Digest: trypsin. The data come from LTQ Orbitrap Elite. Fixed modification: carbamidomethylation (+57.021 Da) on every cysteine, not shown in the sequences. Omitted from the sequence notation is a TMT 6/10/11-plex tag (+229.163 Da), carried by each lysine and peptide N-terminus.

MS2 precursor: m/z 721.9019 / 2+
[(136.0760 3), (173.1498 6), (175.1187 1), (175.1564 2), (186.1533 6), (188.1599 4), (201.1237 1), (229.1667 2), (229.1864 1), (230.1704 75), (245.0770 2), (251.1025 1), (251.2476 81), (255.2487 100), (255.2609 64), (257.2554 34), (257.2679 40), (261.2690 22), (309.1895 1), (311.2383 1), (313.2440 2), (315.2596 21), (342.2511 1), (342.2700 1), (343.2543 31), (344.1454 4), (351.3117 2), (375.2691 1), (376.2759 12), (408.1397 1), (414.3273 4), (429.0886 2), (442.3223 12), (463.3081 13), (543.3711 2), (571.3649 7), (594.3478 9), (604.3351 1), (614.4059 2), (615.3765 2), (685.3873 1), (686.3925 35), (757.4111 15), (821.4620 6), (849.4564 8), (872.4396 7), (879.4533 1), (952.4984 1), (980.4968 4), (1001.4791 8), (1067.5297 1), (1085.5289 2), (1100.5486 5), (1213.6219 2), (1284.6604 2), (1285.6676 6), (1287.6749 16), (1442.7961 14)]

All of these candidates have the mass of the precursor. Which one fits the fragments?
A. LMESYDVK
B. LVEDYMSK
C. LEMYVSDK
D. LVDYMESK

Answer: B (LVEDYMSK). Counting the matched b and y ions gives 4 for A, 14 for B, 5 for C and 8 for D.

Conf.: secure, 99%
Fragment annotation:
136.0760 → imm. Y
230.1704 → intact tag
315.2596 → a1
343.2543 → b1
344.1454 → internal VED
376.2759 → y1
408.1397 → internal EDY
414.3273 → a2
442.3223 → b2
463.3081 → y2
543.3711 → a3
571.3649 → b3
594.3478 → y3
686.3925 → b4
757.4111 → y4
821.4620 → a5
849.4564 → b5
872.4396 → y5
952.4984 → a6
980.4968 → b6
1001.4791 → y6
1067.5297 → b7
1100.5486 → y7
1442.7961 → precursor